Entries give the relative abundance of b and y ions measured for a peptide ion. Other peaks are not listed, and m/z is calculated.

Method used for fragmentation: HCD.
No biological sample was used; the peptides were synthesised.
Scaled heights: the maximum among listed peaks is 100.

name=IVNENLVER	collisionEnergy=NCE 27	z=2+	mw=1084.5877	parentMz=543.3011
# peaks
873.442 100.00 <y7>
213.160 21.00 <b2>
630.357 17.00 <y5>
972.511 16.00 <y8>
759.400 13.00 <y6>
403.230 9.00 <y3>
304.162 6.00 <y2>
516.314 6.00 <y4>
327.203 5.00 <b3>
175.119 4.00 <y1>
437.225 4.00 <y7++>
486.759 3.00 <y8++>
456.245 2.00 <b4>
570.288 2.00 <b5>
683.372 1.00 <b6>
//

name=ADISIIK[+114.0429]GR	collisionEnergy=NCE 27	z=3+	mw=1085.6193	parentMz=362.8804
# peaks
587.362 100.00 <y4>
474.278 93.99 <y3>
787.478 47.00 <y6>
232.140 33.01 <y2>
294.185 27.00 <y4++>
187.071 22.00 <b2>
700.446 21.00 <y5>
387.187 10.00 <b4>
350.727 8.00 <y5++>
300.155 7.00 <b3>
175.119 5.00 <y1>
394.243 5.00 <y6++>
237.643 3.00 <y3++>
450.785 2.00 <y7++>
500.271 2.00 <b5>
//

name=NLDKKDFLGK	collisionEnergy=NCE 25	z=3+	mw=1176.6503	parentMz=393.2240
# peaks
532.311 100.00 <y9++>
204.134 81.01 <y2>
475.769 62.99 <y8++>
464.287 48.00 <y4>
317.218 41.99 <y3>
579.314 26.00 <y5>
147.113 23.00 <y1>
418.255 23.00 <y7++>
861.446 17.00 <b7>
357.693 16.00 <b6++>
487.769 8.00 <b8++>
431.227 7.00 <b7++>
707.409 6.00 <y6>
232.647 4.00 <y4++>
300.179 4.00 <b5++>
714.378 4.00 <b6>
516.280 3.00 <b9++>
950.531 3.00 <y8>
159.113 2.00 <y3++>
354.208 2.00 <y6++>
599.351 2.00 <b5>
835.504 2.00 <y7>
//

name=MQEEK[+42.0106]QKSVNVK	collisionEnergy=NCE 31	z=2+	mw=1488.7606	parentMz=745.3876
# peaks
1230.669 100.00 <y10>
260.106 83.98 <b2>
546.325 52.00 <y5>
1101.626 50.00 <y9>
147.113 49.00 <y1>
389.149 45.00 <b3>
674.420 45.00 <y6>
615.838 42.99 <y10++>
360.224 40.99 <y3>
802.478 36.01 <y7>
246.181 34.01 <y2>
972.584 31.01 <y8>
1244.594 25.00 <b10>
679.867 24.00 <y11++>
688.297 21.00 <b5>
459.293 20.00 <y4>
518.192 15.00 <b4>
816.356 15.00 <b6>
944.451 15.00 <b7>
1031.483 13.00 <b8>
551.317 12.00 <y9++>
672.335 12.00 <b11++>
486.795 11.00 <y8++>
1343.662 10.00 <b11>
622.801 6.00 <b10++>
1130.551 6.00 <b9>
//

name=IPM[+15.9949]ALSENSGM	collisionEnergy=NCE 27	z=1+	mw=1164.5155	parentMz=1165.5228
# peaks
429.217 100.00 <b4>
1052.439 72.02 <y10>
542.301 64.99 <b5>
872.418 36.01 <b8>
758.375 32.01 <b7>
629.333 23.00 <b6>
959.450 20.00 <b9>
211.144 11.00 <b2>
737.313 11.00 <y7>
358.180 10.00 <b3>
624.229 10.00 <y6>
955.386 10.00 <y9>
1016.472 10.00 <b10>
537.197 7.00 <y5>
//

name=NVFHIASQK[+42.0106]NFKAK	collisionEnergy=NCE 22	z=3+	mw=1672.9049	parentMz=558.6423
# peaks
730.904 100.00 <y12++>
657.370 23.00 <y11++>
214.119 14.00 <b2>
588.840 10.00 <y10++>
532.298 7.00 <y9++>
607.356 6.00 <y5>
764.407 5.00 <b13++>
498.246 3.00 <b4>
534.285 3.00 <b9++>
611.330 3.00 <b5>
682.367 3.00 <b6>
777.462 3.00 <y6>
361.187 2.00 <b3>
496.780 2.00 <y8++>
147.113 1.00 <y1>
389.235 1.00 <y6++>
453.264 1.00 <y7++>
992.552 1.00 <y8>
1063.589 1.00 <y9>
//

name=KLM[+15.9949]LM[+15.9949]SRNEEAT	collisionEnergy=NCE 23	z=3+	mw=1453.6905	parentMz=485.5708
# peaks
668.323 100.00 <b11++>
632.805 62.01 <b10++>
120.066 43.99 <y1>
568.284 12.00 <b9++>
191.103 8.00 <y2>
325.174 1.00 <b5++>
503.762 1.00 <b8++>
//

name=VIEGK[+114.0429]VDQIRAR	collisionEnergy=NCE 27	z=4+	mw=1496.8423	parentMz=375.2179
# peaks
429.251 100.00 <y7++>
578.831 70.02 <y9++>
379.717 49.00 <y6++>
643.352 42.99 <y10++>
550.320 38.99 <y8++>
322.204 36.01 <y5++>
213.160 18.99 <b2>
215.138 18.01 <y5+++>
367.216 15.00 <y8+++>
386.223 9.00 <y9+++>
466.932 8.00 <y11+++>
175.119 4.00 <y1>
246.156 2.00 <y2>
342.202 2.00 <b3>
258.174 1.00 <y4++>
399.224 1.00 <b4>
//

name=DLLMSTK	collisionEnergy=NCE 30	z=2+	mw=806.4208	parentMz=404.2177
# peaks
579.317 100.00 <y5>
466.233 56.98 <y4>
335.193 47.00 <y3>
229.118 38.99 <b2>
248.160 23.00 <y2>
147.113 14.00 <y1>
342.202 3.00 <b3>
290.162 1.00 <y5++>
//

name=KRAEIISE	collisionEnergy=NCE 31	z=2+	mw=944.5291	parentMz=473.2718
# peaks
235.092 100.00 <y2>
598.367 83.98 <b5>
711.451 81.98 <b6>
148.060 48.00 <y1>
485.283 28.00 <b4>
299.687 14.00 <b5++>
798.483 13.00 <b7>
399.745 9.00 <b7++>
356.229 6.00 <b6++>
243.145 2.00 <b4++>
285.203 2.00 <b2>
348.177 2.00 <y3>
//

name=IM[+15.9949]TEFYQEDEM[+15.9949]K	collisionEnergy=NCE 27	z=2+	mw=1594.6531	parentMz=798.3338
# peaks
261.127 100.00 <b2>
1335.541 85.01 <y10>
958.382 49.00 <y7>
1105.451 48.00 <y8>
795.319 28.00 <y6>
667.260 25.00 <y5>
362.174 24.00 <b3>
1234.493 23.00 <y9>
538.218 21.00 <y4>
491.217 18.99 <b4>
294.148 18.01 <y2>
741.792 13.00 <y11++>
423.191 11.00 <y3>
638.285 7.00 <b5>
147.113 6.00 <y1>
668.274 5.00 <y10++>
801.349 4.00 <b6>
1482.576 3.00 <y11>
553.229 2.00 <y8++>
929.407 2.00 <b7>
1058.450 1.00 <b8>
1173.477 1.00 <b9>
//

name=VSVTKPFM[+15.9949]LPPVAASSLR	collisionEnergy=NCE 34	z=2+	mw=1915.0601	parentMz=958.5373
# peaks
897.515 100.00 <y9>
1401.756 48.24 <y13>
387.224 27.05 <b4>
1010.599 21.18 <y10>
187.108 17.65 <b2>
800.462 11.77 <y8>
175.119 9.41 <y1>
765.429 8.23 <y14++>
286.176 7.06 <b3>
604.341 5.88 <y6>
1157.635 5.88 <y11>
288.203 4.71 <y2>
449.261 4.71 <y9++>
701.382 4.71 <y13++>
462.267 3.53 <y4>
515.319 3.53 <b5>
533.304 3.53 <y5>
1304.703 3.53 <y12>
375.235 2.35 <y3>
612.372 2.35 <b6>
815.953 2.35 <y15++>
1019.559 2.35 <b9>
1383.771 2.35 <b13>
759.440 1.18 <b7>
1529.851 1.18 <y14>
//

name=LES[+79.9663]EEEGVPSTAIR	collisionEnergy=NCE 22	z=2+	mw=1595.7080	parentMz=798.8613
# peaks
644.373 100.00 <y6>
953.350 22.00 <b8>
800.462 15.00 <y8>
929.505 10.00 <y9>
668.217 5.00 <b5>
797.260 5.00 <b6>
1058.548 5.00 <y10>
743.441 4.00 <y7>
175.119 3.00 <y1>
243.134 3.00 <b2>
854.282 3.00 <b7>
288.203 2.00 <y2>
359.240 2.00 <y3>
547.320 2.00 <y5>
1187.590 2.00 <y11>
1354.589 2.00 <y12>
410.132 1.00 <b3>
460.288 1.00 <y4>
//

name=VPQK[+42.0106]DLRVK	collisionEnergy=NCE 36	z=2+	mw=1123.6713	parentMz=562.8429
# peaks
513.309 100.00 <y8++>
800.499 37.01 <y6>
928.557 30.00 <y7>
515.366 29.00 <y4>
630.393 13.00 <y5>
1025.610 10.00 <y8>
464.782 8.00 <y7++>
147.113 7.00 <y1>
197.128 5.00 <b2>
440.256 5.00 <b7++>
402.282 4.00 <y3>
246.181 3.00 <y2>
400.753 2.00 <y6++>
610.320 2.00 <b5>
879.505 2.00 <b7>
//